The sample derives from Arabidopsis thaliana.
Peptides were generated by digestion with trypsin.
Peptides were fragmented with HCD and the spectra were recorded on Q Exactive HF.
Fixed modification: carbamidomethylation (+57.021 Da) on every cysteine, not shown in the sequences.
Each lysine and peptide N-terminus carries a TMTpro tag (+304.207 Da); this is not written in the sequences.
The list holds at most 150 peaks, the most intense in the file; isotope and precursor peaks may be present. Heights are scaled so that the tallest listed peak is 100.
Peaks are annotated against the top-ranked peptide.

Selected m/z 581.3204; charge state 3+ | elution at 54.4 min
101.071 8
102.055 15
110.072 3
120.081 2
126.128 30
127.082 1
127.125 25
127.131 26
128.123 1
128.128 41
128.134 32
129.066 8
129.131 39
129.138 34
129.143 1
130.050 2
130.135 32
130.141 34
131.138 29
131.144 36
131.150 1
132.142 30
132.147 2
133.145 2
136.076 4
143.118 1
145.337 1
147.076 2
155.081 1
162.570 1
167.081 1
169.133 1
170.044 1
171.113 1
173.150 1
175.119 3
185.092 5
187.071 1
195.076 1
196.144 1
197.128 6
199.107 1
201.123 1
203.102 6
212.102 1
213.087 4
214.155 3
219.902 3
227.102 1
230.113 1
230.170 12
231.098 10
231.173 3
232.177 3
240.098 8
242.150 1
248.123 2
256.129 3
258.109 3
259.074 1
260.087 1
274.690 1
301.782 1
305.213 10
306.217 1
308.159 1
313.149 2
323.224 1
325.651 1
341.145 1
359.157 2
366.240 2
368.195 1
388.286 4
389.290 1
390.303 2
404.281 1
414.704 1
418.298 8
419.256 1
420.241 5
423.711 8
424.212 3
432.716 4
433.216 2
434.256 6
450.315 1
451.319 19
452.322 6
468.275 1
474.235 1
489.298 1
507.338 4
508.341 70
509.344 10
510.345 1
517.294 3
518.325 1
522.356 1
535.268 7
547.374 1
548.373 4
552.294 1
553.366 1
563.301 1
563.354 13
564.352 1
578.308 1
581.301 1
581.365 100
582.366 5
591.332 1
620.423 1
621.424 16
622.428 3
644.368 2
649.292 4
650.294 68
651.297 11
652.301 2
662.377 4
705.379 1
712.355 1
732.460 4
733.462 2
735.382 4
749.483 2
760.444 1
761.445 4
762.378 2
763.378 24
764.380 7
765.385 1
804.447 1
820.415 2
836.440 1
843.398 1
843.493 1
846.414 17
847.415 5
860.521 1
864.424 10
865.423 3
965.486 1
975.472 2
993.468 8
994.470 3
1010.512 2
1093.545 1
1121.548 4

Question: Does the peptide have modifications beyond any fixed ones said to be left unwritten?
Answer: Negative.

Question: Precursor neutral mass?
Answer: Mass (neutral) 1740.939 Da, computed as (m/z − 1.00728) × 3.

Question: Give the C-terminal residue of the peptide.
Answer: It is lysine (K).

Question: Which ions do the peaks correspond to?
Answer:
508.341 → y2+
650.294 → b3+
128.128 → reporter
129.131 → reporter
131.144 → reporter
130.141 → reporter
129.138 → reporter
130.135 → reporter
128.134 → reporter
132.142 → reporter
126.128 → reporter
131.138 → reporter
127.131 → reporter
127.125 → reporter
763.378 → b4+
451.319 → y1+
846.414 → b5-H2O+
621.424 → y3+
102.055 → immonium E
651.297 → b3+ 13C
231.098 → internal-TE
509.344 → y2+ 13C
864.424 → b5+
305.213 → whole tag
101.071 → immonium Q
240.098 → internal-EQ-H2O
993.468 → b6+
535.268 → b2+
764.380 → b4+ 13C
203.102 → internal-TE-CO
452.322 → y1+ 13C
420.241 → b1+
847.415 → b5-H2O+ 13C
213.087 → internal-TE-H2O
735.382 → a4+
732.460 → y4-NH3+
258.109 → internal-EQ
865.423 → b5+ 13C
214.155 → internal-QI-CO
994.470 → b6+ 13C
622.428 → y3+ 13C
359.157 → internal-TEQ
749.483 → y4+
132.147 → reporter
133.145 → reporter
652.301 → b3+ 13C2
733.462 → y4-NH3+ 13C
860.521 → y5-H2O+
341.145 → internal-TEQ-H2O
171.113 → internal-IG
128.123 → reporter
510.345 → y2+ 13C2
242.150 → internal-QI
230.113 → internal-EQ-CO
143.118 → internal-IG-CO
131.150 → reporter
765.385 → b4+ 13C2
306.217 → whole tag 13C
129.143 → reporter

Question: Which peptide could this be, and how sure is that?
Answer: DDDITEQIGK
Assignment confidence: 0.99

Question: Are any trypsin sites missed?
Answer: Missed sites: 0.

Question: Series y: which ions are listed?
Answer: y1, y2, y3 and y4.

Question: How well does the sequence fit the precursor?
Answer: That is an error of +0.2 ppm, since the calculated m/z is 581.3203.

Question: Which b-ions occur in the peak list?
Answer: b1, b2, b3, b4, b5 and b6.